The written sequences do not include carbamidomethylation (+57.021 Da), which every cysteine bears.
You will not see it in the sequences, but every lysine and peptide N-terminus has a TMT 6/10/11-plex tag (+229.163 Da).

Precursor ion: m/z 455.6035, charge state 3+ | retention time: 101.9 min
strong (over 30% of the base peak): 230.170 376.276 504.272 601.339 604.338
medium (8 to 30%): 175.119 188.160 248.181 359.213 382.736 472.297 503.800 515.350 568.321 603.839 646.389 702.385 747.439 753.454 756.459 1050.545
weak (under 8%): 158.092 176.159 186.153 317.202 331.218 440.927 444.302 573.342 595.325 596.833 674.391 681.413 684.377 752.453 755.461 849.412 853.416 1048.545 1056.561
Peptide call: ELETMRK 0.99
Formula: C53[13C]8H107N13[15N]2O17S; Theoretical neutral mass: 1363.7899 Da; Precursor error: -0.9 ppm; Bond coverage: 5 of 6; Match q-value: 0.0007; Protein match: Phosphatidylinositol transfer protein beta isoform (PITPNB, P48739); Protein positions: 253-259; Residues whose order the peaks leave open: M5-R6
Ion assignments:
- 376.276: y1
- 382.736: y4²⁺
- 503.800: y6²⁺
- 359.213: b1
- 472.297: b2
- 601.339: b3
- 702.385: b4
- 515.350: y2-NH3
- 646.389: y3-NH3
- 747.439: y4-NH3
- 684.377: b4-H2O
- 331.218: a1
- 444.302: a2
- 573.342: a3
- 674.391: a4
- 230.170: cleaved tag

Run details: In terms of species, the sample is from Homo sapiens. Cleaved with trypsin. Mass spectrometer: Q Exactive. Fragmentation method: HCD.